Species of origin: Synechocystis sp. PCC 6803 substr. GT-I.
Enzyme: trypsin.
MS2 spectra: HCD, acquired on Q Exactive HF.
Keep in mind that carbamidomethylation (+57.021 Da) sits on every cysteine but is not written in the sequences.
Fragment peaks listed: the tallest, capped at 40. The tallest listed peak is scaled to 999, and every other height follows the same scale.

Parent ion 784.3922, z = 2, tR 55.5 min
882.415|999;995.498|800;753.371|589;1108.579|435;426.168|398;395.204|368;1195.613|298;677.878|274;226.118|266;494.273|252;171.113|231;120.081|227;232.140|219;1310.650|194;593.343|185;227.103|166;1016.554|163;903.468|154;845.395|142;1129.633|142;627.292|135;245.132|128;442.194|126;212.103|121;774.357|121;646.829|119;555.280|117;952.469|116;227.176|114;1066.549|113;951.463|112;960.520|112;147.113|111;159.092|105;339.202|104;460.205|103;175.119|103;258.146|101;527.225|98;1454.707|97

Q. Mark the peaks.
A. 882.415 [y7] | 995.498 [y8] | 753.371 [y6] | 1108.579 [y9] | 395.204 [y3] | 1195.613 [y10] | 494.273 [y4] | 171.113 [b2] | 232.140 [y2] | 1310.650 [y11] | 593.343 [y5] | 442.194 [b5-H2O] | 555.280 [b6-H2O] | 227.176 [int(LL)] | 460.205 [b5] | 175.119 [y1] | 258.146 [b3] | 1454.707 [y13]

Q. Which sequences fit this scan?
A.
* LGSN[Deamidated]SLLECVVYGR | 99%

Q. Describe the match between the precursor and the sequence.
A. The expected m/z is 784.3929, making the error -0.9 ppm.

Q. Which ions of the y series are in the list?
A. y1, y2, y3, y4, y5, y6, y7, y8, y9, y10, y11 and y13.

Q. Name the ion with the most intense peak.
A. Identity of m/z 882.415: y7 - the last 7 residues (ECVVYGR), charge 1+.

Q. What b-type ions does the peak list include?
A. b2, b3 and b5.